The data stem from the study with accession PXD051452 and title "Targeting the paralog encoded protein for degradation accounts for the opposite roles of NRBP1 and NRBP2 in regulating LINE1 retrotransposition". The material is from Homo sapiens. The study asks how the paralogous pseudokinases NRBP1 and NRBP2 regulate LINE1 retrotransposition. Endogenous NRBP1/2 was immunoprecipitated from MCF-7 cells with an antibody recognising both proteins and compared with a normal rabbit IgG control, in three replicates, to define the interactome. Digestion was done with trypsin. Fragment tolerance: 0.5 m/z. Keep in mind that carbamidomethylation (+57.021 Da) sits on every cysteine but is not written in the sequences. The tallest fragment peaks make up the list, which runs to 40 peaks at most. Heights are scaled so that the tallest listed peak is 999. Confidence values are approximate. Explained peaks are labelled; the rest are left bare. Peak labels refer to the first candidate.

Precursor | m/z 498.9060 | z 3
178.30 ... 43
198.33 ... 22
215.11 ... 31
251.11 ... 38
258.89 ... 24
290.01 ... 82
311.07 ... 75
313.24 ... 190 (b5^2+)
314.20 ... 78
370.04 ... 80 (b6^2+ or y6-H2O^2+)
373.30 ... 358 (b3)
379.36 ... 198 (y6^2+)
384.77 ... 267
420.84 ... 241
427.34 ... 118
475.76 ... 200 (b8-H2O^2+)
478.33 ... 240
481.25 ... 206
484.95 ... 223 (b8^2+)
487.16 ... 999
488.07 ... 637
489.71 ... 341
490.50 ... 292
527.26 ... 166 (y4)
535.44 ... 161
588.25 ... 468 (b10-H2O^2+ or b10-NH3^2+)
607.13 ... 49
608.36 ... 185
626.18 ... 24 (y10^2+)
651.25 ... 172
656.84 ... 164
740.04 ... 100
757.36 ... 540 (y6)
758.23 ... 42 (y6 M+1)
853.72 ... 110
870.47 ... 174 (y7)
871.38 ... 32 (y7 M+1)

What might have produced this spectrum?
RSEDHLTESHQR (0.99)

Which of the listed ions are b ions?
b3, b5 and b8.

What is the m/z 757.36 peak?
What appears at m/z 757.36 is y6, namely the last 6 residues (TESHQR), charge 1+.

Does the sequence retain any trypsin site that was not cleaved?
The count is 1, after R1.